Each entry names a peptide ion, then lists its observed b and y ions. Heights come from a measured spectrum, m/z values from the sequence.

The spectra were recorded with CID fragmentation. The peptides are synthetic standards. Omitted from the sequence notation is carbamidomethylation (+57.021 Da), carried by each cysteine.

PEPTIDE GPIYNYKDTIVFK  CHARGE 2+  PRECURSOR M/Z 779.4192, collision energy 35
268.166	5	b3+
294.181	29	y2+
393.250	18	y3+
431.229	5	b4+
506.334	5	y4+
507.287	3	y8++
545.272	5	b5+
564.308	7	y9++
583.298	2	b10++
607.381	46	y5+
632.832	2	b11++
645.840	100	y10++
702.382	18	y11++
706.366	3	b12++
708.335	10	b6+
722.408	32	y6+
750.909	16	y12++
836.430	7	b7+
850.503	40	y7+
951.457	35	b8+
1013.567	50	y8+
1052.505	8	b9+
1127.609	62	y9+
1165.589	29	b10+
1264.657	64	b11+
1290.673	49	y10+
1403.757	8	y11+
1411.726	22	b12+

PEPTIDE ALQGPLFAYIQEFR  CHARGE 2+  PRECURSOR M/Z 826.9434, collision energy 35
313.187	5	b3+
322.187	9	y2+
370.208	8	b4+
451.230	9	y3+
537.274	1	y8++
579.289	30	y4+
580.345	15	b6+
593.816	2	y9++
642.343	13	y10++
670.854	22	y11++
692.373	34	y5+
727.414	21	b7+
734.883	100	y12++
791.425	19	y13++
798.451	45	b8+
855.436	40	y6+
926.473	47	y7+
961.514	17	b9+
1073.542	23	y8+
1074.598	26	b10+
1186.625	2	y9+
1202.657	7	b11+
1283.678	32	y10+
1331.699	9	b12+
1340.700	48	y11+
1468.758	2	y12+
1478.768	6	b13+

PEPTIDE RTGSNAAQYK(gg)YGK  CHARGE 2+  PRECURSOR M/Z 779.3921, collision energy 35
258.156	4	b2+
294.148	2	b6++
329.667	3	b7++
367.198	50	y3+
475.228	2	b9++
516.253	9	b5+
578.791	2	y9++
587.290	28	b6+
596.297	9	b10++
609.336	38	y4+
658.327	69	b7+
677.829	11	b11++
701.341	10	y12++
706.339	12	b12++
772.399	20	y5+
786.385	43	b8+
900.457	7	y6+
949.449	91	b9+
971.495	12	y7+
1042.532	5	y8+
1156.575	3	y9+
1191.587	100	b10+
1300.628	4	y11+
1354.650	33	b11+
1401.676	2	y12+
1411.671	7	b12+

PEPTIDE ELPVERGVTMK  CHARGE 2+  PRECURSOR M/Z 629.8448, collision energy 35
243.134	1	b2+
278.153	2	y2+
379.201	5	y3+
491.272	1	b9++
508.781	100	y9++
535.291	2	y5+
556.792	2	b10++
565.324	29	y10++
568.298	2	b5+
691.392	5	y6+
820.435	3	y7+
880.489	6	b8+
919.503	2	y8+
981.536	4	b9+
1016.556	16	y9+
1112.577	6	b10+

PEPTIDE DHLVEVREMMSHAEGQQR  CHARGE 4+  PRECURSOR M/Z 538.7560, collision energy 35
175.119	6	y1+
253.093	78	b2+
344.672	11	y6++
348.494	22	y9+++
366.177	33	b3+
413.202	22	y7++
414.199	6	b10+++
431.236	6	y3+
456.718	6	y8++
465.246	17	b4+
487.222	11	y12+++
488.258	72	y4+
489.754	89	b8++
512.575	56	b13+++
522.238	28	y9++
555.274	22	b9++
563.259	39	y14+++
574.596	11	b15+++
587.758	11	y10++
594.288	72	b5+
617.300	100	y5+
620.794	11	b10++
652.280	11	y11++
659.968	11	b17+++
664.310	22	b11++
679.663	6	y17+++
688.337	100	y6+
693.357	17	b6+
732.840	6	b12++
844.386	11	y14++

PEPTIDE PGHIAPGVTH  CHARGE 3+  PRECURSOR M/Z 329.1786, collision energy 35
156.077	2	y1+
203.116	4	b4++
238.634	48	b5++
255.637	100	y5++
257.124	4	y2+
287.161	2	b6++
291.156	5	y6++
292.140	5	b3+
405.224	9	b4+
413.214	3	y4+
415.730	2	b9++
476.262	27	b5+
510.267	34	y5+

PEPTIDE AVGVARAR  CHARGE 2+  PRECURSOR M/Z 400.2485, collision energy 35
171.113	47	b2+
175.119	59	y1+
228.134	38	b3+
237.151	5	y4++
246.156	22	y2+
286.685	14	y5++
313.193	2	b7++
315.196	100	y6++
327.203	12	b4+
364.730	48	y7++
473.294	57	y4+
554.341	24	b6+
572.363	9	y5+
625.378	43	b7+
629.384	78	y6+

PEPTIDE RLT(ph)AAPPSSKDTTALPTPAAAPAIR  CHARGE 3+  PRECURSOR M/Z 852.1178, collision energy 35
270.192	3	b2+
335.206	2	y7++
383.732	5	y8++
451.206	2	b3+
456.293	4	y4+
482.782	4	y10++
522.244	5	b4+
527.330	3	y5+
539.324	3	y11++
593.281	63	b5+
598.367	5	y6+
602.790	4	b11++
625.367	2	y13++
653.314	2	b12++
669.404	4	y7+
690.333	4	b6+
703.837	2	b13++
733.404	2	y15++
739.356	8	b14++
766.457	23	y8+
787.386	20	b7+
795.898	52	b15++
797.452	18	y16++
840.968	5	y17++
844.424	2	b16++
867.505	4	y9+
874.418	2	b8+
884.484	2	y18++
894.948	6	b17++
943.475	2	b18++
961.450	2	b9+
964.557	100	y10+
978.993	3	b19++
981.536	24	y20++
1014.512	3	b20++
1017.055	3	y21++
1050.030	2	b21++
1052.573	11	y22++
1077.641	11	y11+
1089.545	2	b10+
1134.075	1	b23++
1143.080	4	y23++
1148.679	6	y12+
1190.617	3	b24++
1199.623	1	y24++
1204.572	2	b11+
1249.726	2	y13+
1305.620	1	b12+
1590.789	2	b15+

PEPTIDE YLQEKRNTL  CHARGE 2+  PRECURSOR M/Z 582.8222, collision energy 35
233.150	3	y2+
277.155	30	b2+
316.198	3	y5++
405.213	27	b3+
409.730	3	b6++
444.749	67	y7++
466.751	21	b7++
501.291	87	y8++
503.294	74	y4+
517.275	29	b8++
534.256	21	b4+
631.389	100	y5+
662.351	3	b5+
760.431	97	y6+
818.452	14	b6+
888.490	97	y7+
932.495	4	b7+
1001.574	3	y8+

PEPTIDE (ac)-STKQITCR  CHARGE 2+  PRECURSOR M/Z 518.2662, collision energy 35
175.119	3	y1+
335.150	8	y2+
359.193	4	b3+
403.221	17	y6++
436.197	38	y3+
453.745	28	y7++
487.251	10	b4+
549.281	51	y4+
600.335	6	b5+
677.340	100	y5+
805.435	6	y6+

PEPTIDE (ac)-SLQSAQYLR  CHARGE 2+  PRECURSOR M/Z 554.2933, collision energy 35
175.119	21	y1+
243.134	11	b2+
288.203	28	y2+
371.193	23	b3+
433.230	34	y7++
451.266	55	y3+
458.225	36	b4+
489.772	56	y8++
529.262	24	b5+
579.325	66	y4+
650.362	40	y5+
657.320	15	b6+
737.394	100	y6+
820.384	34	b7+
865.453	17	y7+
933.468	55	b8+
978.537	2	y8+

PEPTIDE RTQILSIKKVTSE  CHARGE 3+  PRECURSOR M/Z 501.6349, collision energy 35
148.060	12	y1+
235.092	24	y2+
250.153	5	b4++
258.156	7	b2+
282.155	5	y5++
306.695	12	b5++
336.140	15	y3+
346.203	17	y6++
350.211	27	b6++
386.215	80	b3+
402.745	39	y7++
406.753	5	b7++
435.209	17	y4+
446.261	93	y8++
470.801	37	b8++
534.848	24	b9++
559.345	10	y10++
563.304	46	y5+
584.382	51	b10++
612.383	71	b5+
623.374	29	y11++
634.906	100	b11++
673.898	20	y12++
678.422	93	b12++
691.398	68	y6+
699.415	54	b6+
804.483	24	y7+
812.499	34	b7+
891.515	61	y8+
940.594	7	b8+
1004.599	7	y9+

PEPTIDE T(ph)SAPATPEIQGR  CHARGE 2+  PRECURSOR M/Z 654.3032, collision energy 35
232.140	2	y2+
269.053	8	b2+
340.090	32	b3+
360.199	5	y3+
473.283	3	y4+
484.762	100	y9++
508.180	3	b5+
520.280	17	y10++
609.228	14	b6+
699.378	42	y6+
800.426	13	y7+
871.463	2	y8+
948.407	2	b9+
968.516	89	y9+
1076.466	1	b10+

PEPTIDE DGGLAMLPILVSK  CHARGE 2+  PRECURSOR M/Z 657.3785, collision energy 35
230.077	16	b3+
234.145	24	y2+
333.213	6	y3+
343.161	27	b4+
414.198	33	b5+
446.297	7	y4+
450.783	2	y8++
486.302	1	y9++
542.844	8	y10++
545.239	40	b6+
559.381	1	y5+
571.354	6	y11++
599.865	1	y12++
755.376	1	b8+
769.518	71	y7+
868.460	4	b9+
900.559	95	y8+
971.596	100	y9+
981.544	7	b10+
1080.612	66	b11+
1084.680	2	y10+
1167.644	2	b12+